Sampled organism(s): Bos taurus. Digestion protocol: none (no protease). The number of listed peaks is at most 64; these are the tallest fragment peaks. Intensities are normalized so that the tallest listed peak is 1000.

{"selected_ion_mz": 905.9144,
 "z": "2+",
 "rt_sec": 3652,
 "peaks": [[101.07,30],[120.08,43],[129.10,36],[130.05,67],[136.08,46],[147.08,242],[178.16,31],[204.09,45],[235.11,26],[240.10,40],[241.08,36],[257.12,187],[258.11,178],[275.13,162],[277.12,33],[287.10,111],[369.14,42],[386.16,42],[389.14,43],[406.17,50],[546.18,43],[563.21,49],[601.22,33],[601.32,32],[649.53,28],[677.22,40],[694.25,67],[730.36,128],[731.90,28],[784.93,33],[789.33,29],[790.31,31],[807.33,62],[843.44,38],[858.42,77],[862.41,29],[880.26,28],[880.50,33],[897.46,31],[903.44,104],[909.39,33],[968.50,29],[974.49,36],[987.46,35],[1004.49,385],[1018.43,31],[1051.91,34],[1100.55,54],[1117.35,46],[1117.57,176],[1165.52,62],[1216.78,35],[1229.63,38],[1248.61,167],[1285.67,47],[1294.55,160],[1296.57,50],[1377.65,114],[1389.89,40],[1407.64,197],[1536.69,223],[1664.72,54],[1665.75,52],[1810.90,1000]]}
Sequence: GNDFEMITKEELEQQ
Estimated confidence: 99%
Modifications: none; Elemental formula: C76H119N19O30S; Monoisotopic mass: 1809.8091 Da; Precursor mass error: +2.8 ppm; Matched intensity: 56%; Bond coverage: 11 of 14; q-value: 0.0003; From protein: Translocation protein SEC62 (SEC62, F1MUP3); Measured neutral mass: 1809.814 Da; Residues the ladder does not order: G1-D3, K9-E10
Annotation:
mz,ion
101.07,immonium Q
120.08,immonium F
130.05,y1-NH3+
147.08,y1+
257.12,y2-H2O+
258.11,y2-NH3+
275.13,y2+
277.12,FE internal
287.10,b3+
386.16,y3-H2O+
546.18,b5-NH3+
563.21,b5+
677.22,b6-NH3+
694.25,b6+
789.33,b7-H2O+
790.31,b7-NH3+
807.33,b7+
903.44,y7+
987.46,y8-NH3+
1004.49,y8+
1100.55,y9-NH3+
1117.57,y9+
1165.52,b10+
1248.61,y10+
1294.55,b11+
1377.65,y11+
1407.64,b12+
1536.69,b13+